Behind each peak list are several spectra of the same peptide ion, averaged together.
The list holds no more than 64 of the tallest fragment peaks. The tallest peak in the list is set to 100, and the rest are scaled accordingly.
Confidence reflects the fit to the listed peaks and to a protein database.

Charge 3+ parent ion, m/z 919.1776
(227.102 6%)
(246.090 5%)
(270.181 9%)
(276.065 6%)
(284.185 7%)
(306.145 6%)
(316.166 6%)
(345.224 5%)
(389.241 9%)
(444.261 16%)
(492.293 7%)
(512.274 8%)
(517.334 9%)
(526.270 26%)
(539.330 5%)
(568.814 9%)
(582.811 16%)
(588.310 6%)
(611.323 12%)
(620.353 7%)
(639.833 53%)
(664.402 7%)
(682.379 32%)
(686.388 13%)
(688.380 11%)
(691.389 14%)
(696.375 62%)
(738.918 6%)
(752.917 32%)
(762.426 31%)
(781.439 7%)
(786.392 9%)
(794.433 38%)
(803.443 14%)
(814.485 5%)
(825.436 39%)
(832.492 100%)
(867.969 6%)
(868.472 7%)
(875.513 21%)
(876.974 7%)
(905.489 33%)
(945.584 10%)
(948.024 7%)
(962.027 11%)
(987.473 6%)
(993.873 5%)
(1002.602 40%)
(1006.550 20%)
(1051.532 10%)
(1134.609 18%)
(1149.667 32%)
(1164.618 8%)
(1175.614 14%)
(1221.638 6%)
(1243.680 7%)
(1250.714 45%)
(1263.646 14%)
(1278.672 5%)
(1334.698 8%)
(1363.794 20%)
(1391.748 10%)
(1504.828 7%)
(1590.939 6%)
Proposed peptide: AVVFDRHPEIGGLLTF[Deamidated]GIPAFKLEK
Confidence: 99%
Alternatives: none in contention
Modified residues: deamidation on F16; Molecular formula: C131H203N31O34; Backbone bonds with an ion: 16 of 24
Assigned peaks:
(227.102 6%) (int. PE)
(246.090 5%) (?)
(270.181 9%) (b3+)
(276.065 6%) (?)
(284.185 7%) (?)
(306.145 6%) (?)
(316.166 6%) (int. PAF)
(345.224 5%) (?)
(389.241 9%) (y3+)
(444.261 16%) (int. PAFK)
(492.293 7%) (?)
(512.274 8%) (?)
(517.334 9%) (y4+)
(526.270 26%) (b9++)
(539.330 5%) (?)
(568.814 9%) (?)
(582.811 16%) (b10++)
(588.310 6%) (?)
(611.323 12%) (b11++)
(620.353 7%) (?)
(639.833 53%) (b12++)
(664.402 7%) (y5+)
(682.379 32%) (?)
(686.388 13%) (int. PAFKLE)
(688.380 11%) (b6+)
(691.389 14%) (?)
(696.375 62%) (b13++)
(738.918 6%) (?)
(752.917 32%) (b14++)
(762.426 31%) (?)
(781.439 7%) (?)
(786.392 9%) (?)
(794.433 38%) (b15-H2O++)
(803.443 14%) (b15++)
(814.485 5%) (y7-H2O+)
(825.436 39%) (b7+)
(832.492 100%) (y7+)
(867.969 6%) (?)
(868.472 7%) (b16-H2O++)
(875.513 21%) (?)
(876.974 7%) (?)
(905.489 33%) (?)
(945.584 10%) (y8+)
(948.024 7%) (?)
(962.027 11%) (?)
(987.473 6%) (?)
(993.873 5%) (?)
(1002.602 40%) (y9+)
(1006.550 20%) (?)
(1051.532 10%) (b9+)
(1134.609 18%) (?)
(1149.667 32%) (?)
(1164.618 8%) (b10+)
(1175.614 14%) (?)
(1221.638 6%) (b11+)
(1243.680 7%) (y22++)
(1250.714 45%) (?)
(1263.646 14%) (?)
(1278.672 5%) (b12+)
(1334.698 8%) (?)
(1363.794 20%) (?)
(1391.748 10%) (b13+)
(1504.828 7%) (b14+)
(1590.939 6%) (?)

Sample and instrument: The sample analysed here came from Escherichia coli. Fragmentation was done with HCD.